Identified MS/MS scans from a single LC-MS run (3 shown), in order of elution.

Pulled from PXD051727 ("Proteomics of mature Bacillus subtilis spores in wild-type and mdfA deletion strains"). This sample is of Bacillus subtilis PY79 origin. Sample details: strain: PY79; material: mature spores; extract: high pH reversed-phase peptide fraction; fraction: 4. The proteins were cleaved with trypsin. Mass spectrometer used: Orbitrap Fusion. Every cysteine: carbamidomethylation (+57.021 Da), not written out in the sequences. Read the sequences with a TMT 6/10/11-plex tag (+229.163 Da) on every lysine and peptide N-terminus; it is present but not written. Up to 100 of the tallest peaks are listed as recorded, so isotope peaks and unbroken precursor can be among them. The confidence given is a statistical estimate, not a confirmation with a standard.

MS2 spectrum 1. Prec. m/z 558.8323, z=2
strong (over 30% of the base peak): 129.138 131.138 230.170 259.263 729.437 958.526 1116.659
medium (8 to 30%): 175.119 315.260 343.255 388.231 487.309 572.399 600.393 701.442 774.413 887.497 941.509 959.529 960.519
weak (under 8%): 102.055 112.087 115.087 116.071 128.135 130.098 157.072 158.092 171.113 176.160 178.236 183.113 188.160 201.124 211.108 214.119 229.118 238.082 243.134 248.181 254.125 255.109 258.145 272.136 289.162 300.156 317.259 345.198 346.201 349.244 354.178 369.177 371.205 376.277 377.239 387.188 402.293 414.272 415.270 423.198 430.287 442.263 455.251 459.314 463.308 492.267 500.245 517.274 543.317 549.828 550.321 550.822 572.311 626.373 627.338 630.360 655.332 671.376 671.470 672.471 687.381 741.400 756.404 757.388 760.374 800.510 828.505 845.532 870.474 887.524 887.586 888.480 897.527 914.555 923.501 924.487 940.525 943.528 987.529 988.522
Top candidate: LSGIEVNR, very high
Modified residues: only the fixed ones; Formula: C45[13C]4H86N13[15N]O15; Bond coverage: 7 of 7; Stretches of unproven order: none
Peak annotations: E immonium (102.06), R-NH3 immonium (112.09), reporter (128.14), reporter (129.14), reporter (131.14), y1-NH3 (158.09), y1 (175.12), cleaved tag (230.17), internal SGI (258.15), y2-NH3 (272.14), y2 (289.16), internal GIE (300.16), a1 (315.26), b1 (343.26), y3-NH3 (371.21), internal SGIE (387.19), y3 (388.23), a2 (402.29), b2 (430.29), a3 (459.31), b3 (487.31), y4-NH3 (500.25), y4 (517.27), prec-H2O++ (549.83), prec-NH3++ (550.32), prec-NH3++ isotope (550.82), a4 (572.40), b4 (600.39), y5 (630.36), y6 (687.38), a5 (701.44), b5 (729.44), y7-H2O (756.40), y7-NH3 (757.39), y7 (774.41), a6 (800.51), b6 (828.51), prec (1116.66)

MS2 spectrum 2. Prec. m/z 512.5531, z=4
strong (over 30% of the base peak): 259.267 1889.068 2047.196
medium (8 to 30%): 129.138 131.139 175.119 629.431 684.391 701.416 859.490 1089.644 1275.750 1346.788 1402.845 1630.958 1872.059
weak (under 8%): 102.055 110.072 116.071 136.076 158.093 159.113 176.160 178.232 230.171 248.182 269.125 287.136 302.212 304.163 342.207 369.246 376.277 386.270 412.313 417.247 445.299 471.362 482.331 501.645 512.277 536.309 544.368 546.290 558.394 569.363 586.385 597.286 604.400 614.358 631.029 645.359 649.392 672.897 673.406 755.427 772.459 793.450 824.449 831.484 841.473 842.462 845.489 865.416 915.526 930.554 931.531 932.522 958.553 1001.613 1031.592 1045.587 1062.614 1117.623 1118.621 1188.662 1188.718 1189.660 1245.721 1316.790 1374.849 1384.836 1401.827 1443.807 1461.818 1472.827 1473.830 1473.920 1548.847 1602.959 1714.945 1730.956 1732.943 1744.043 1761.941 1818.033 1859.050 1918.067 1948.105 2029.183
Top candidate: RLSDASVSKVEIER, very high
Modified residues: only the fixed ones; Formula: C82[13C]8H157N23[15N]2O28; Bond coverage: 13 of 13; Stretches of unproven order: none
Peak annotations: E immonium (102.06), reporter (129.14), reporter (131.14), y1-NH3 (158.09), y1 (175.12), cleaved tag (230.17), y2-NH3 (287.14), y2 (304.16), b4-H2O++ (342.21), b1 (386.27), y3 (417.25), a2 (471.36), b2-NH3 (482.33), internal VSK (544.37), y4 (546.29), a3 (558.39), b3-NH3 (569.36), b3 (586.39), y5 (645.36), internal SKVE (673.41), b4-NH3 (684.39), b4 (701.42), b5-NH3 (755.43), b5 (772.46), b6-H2O (841.47), b6-NH3 (842.46), b6 (859.49), a7 (930.55), b7 (958.55), b8 (1045.59), y7 (1089.64), y8 (1188.72), y9 (1275.75), y10 (1346.79), a9 (1374.85), b9-H2O (1384.84), b9 (1402.85), y11-H2O (1443.81), y11 (1461.82), y12 (1548.85), a11 (1602.96), b11 (1630.96), b12 (1744.04), prec (2047.20)

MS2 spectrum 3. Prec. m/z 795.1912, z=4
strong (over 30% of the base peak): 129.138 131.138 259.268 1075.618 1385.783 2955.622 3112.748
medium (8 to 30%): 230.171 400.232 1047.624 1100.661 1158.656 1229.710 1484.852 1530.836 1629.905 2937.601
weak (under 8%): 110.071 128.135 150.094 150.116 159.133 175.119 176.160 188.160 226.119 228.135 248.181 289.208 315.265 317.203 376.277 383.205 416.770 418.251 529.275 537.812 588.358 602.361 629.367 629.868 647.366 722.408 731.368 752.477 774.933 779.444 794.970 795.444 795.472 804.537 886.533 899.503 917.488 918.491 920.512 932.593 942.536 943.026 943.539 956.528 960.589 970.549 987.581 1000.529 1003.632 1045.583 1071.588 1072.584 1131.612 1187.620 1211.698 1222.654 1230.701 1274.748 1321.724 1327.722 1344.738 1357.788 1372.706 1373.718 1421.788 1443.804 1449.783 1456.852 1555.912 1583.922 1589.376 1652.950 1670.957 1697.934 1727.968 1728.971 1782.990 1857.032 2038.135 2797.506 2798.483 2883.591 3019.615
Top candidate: STGKQDM[+15.9949]VQVVSVDELTKEPQR, very high
Modified residues: oxidation on M7; Formula: C127[13C]12H236N33[15N]3O45S; Bond coverage: 19 of 21; Stretches of unproven order: G3-K4, P20-Q21
Peak annotations: reporter (128.14), reporter (129.14), reporter (131.14), y1 (175.12), cleaved tag (230.17), a1 (289.21), b1 (317.20), y3-NH3 (383.21), y3 (400.23), b4++ (416.77), b2 (418.25), y4 (529.28), internal TKE (588.36), y10++ (722.41), b10++ (774.93), y5 (886.53), y14-NH3++ (920.51), a5 (932.59), b5 (960.59), y6-NH3 (970.55), y6 (987.58), a6 (1047.62), b6 (1075.62), y7 (1100.66), b7-CH4SO (1158.66), y8-H2O (1211.70), b7 (1222.65), y8 (1229.71), b8 (1321.72), y9 (1344.74), b9-CH4SO (1385.78), a9 (1421.79), y10 (1443.80), b9 (1449.78), b10-CH4SO (1484.85), y11 (1530.84), b11-CH4SO (1583.92), prec++ (1589.38), y12 (1629.91), b12-CH4SO (1670.96), y13 (1728.97), y14 (1857.03)